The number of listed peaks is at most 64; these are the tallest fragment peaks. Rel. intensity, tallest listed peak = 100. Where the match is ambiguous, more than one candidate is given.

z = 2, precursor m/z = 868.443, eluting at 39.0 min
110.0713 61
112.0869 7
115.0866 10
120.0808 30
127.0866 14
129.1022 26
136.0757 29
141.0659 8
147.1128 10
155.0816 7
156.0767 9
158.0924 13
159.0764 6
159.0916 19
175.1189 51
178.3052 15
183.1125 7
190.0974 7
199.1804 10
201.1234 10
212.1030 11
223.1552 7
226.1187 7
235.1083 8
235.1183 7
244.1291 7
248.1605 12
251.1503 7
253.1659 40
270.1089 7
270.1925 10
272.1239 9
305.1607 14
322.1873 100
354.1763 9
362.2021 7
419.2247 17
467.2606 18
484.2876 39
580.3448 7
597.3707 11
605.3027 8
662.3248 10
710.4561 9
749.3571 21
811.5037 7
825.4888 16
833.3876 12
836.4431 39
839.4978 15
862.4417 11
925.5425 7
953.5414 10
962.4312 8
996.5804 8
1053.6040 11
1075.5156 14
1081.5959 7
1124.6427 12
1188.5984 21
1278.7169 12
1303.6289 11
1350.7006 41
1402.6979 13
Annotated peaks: R-17 immonium 112.0869, F immonium 120.0808, y1-17 158.0924, y1 175.1189, b2-17 253.1659, b2 270.1925, y2-17 305.1607, y2 322.1873, b4-17 467.2606, b4 484.2876, b5-17 580.3448, b5 597.3707, b6 710.4561, a7 811.5037, y7-64 833.3876, prec-64^2+ 836.4431, b7 839.4978, a8 925.5425, b8 953.5414, y8-64 962.4312, a9 1053.6040, y9-64 1075.5156, b9 1081.5959, y10-64 1188.5984, y11-64 1303.6289, b12-64 1350.7006, y12-64 1402.6979
Putative peptide: IRVDILENQAM[Oxidation]DFR (0.99)
Molecular formula: C74H122N22O24S; Calculated mass: 1734.8723 Da; Bond coverage: 9 of 13; Protein: Glutathione S-transferase (O3P69_015241, A0AAW0T3I6); Taxon: Scylla paramamosain; Measured neutral mass: 1734.871 Da; Residues the ladder does not order: I1-R2, V3-D4, A10-D12

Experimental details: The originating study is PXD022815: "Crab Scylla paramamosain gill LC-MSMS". The material is from Scylla paramamosain. Proteolysis: trypsin. Acquisition details: instrument Orbitrap Fusion Lumos, fragmentation HCD.